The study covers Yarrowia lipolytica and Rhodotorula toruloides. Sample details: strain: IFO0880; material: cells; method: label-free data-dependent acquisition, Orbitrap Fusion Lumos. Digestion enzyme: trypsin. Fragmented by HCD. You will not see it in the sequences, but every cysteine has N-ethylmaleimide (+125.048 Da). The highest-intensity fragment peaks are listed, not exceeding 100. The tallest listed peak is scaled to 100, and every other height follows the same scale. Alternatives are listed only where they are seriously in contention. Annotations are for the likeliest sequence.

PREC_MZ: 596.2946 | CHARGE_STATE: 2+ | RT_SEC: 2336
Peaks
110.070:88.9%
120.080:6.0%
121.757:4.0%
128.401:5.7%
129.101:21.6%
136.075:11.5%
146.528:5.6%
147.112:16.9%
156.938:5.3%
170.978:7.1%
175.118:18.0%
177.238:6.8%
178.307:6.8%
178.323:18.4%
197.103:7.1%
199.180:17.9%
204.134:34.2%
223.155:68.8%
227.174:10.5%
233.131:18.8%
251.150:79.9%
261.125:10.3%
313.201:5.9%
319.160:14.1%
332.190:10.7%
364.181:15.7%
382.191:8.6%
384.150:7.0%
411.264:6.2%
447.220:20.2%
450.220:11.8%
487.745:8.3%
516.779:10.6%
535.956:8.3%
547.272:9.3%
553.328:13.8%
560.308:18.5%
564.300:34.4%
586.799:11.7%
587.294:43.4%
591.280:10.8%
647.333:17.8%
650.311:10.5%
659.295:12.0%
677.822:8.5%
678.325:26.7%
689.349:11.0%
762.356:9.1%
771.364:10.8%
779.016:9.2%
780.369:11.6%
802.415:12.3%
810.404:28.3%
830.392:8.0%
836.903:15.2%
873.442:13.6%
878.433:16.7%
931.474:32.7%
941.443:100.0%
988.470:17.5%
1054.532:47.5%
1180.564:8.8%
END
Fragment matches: y1 147.112; y2 204.134; y3 319.160; y5 447.220; y6 560.308; y7 647.333; y8 810.404; y9 941.443; y10 1054.532; b2 251.150; b3 382.191; b8 873.442; b9 988.470; y1-H2O 129.101; b3-H2O 364.181; a2 223.155; p-H2O^2 587.294; imm(H) 110.070; imm(Y) 136.075
Candidate: HLMYSLGADGK (99%)
Chemical formula: C52H82N14O16S | Precursor neutral mass: 1190.575 Da